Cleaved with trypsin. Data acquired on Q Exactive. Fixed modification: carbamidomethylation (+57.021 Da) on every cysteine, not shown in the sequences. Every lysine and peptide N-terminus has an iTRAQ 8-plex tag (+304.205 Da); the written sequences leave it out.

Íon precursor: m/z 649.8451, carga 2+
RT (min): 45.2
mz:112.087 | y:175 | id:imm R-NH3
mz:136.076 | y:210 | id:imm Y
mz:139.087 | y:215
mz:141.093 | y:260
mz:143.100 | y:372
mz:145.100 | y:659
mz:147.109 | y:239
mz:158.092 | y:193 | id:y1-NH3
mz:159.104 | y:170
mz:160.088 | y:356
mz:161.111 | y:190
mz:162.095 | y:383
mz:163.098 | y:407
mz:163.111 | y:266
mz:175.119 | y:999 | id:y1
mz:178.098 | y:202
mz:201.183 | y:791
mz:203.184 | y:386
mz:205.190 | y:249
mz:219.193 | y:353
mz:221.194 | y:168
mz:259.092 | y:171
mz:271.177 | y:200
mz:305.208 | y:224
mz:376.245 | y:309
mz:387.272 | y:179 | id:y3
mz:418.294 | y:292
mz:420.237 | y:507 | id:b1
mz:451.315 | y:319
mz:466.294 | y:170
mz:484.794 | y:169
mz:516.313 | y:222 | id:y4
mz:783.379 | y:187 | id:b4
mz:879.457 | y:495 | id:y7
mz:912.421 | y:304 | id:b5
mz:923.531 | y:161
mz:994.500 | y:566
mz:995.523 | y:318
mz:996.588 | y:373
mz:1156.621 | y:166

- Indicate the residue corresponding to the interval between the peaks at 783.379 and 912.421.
  Subtraction gives 129.042, which matches the residue mass of glutamate (E) (129.043).

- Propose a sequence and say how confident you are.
    DAYEEIVR - 95%

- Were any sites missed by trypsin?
  None.